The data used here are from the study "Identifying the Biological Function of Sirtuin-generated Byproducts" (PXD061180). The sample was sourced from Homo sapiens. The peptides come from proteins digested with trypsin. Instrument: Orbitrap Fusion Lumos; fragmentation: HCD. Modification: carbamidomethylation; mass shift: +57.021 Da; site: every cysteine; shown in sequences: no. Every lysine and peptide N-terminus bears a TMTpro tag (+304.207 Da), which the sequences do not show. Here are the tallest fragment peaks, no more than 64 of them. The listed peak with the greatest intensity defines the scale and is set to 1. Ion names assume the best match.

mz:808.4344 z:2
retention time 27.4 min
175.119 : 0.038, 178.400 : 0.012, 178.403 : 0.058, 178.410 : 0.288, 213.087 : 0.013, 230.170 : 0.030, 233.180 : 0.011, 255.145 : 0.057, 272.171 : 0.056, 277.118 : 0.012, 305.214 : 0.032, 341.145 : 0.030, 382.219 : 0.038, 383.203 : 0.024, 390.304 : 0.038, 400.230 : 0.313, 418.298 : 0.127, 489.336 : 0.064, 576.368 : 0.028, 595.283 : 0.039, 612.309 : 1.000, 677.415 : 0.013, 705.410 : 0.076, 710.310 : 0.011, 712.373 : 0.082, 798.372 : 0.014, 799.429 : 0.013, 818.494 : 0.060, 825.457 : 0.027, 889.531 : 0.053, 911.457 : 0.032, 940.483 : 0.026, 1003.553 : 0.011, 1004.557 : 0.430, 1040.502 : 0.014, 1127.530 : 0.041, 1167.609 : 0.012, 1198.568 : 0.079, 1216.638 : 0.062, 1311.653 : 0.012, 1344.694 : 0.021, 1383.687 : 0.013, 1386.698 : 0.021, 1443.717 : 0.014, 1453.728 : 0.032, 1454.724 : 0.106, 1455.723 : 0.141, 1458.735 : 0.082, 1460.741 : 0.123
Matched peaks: 175.119 y1; 213.087 internal DP; 255.145 y2-NH3; 272.171 y2; 305.214 cleaved tag; 341.145 internal PDQ; 382.219 y3-H2O; 383.203 y3-NH3; 390.304 a1; 400.230 y3; 418.298 b1; 489.336 b2; 576.368 b3; 595.283 y5-NH3; 612.309 y5; 677.415 a4; 705.410 b4; 710.310 y6-NH3; 798.372 y7; 799.429 parent-H2O++; 818.494 b5; 889.531 b6; 911.457 y8; 1004.557 b7; 1040.502 y9; 1127.530 y10; 1198.568 y11; 1216.638 b9; 1344.694 b10
Candidate sequences:
#1 LASELADPDQPR (near certain)
Modifications: only the fixed ones
Theoretical neutral mass: 1614.8538 Da
Share of listed intensity explained: 72%
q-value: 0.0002
Order taken from the database: P8-D9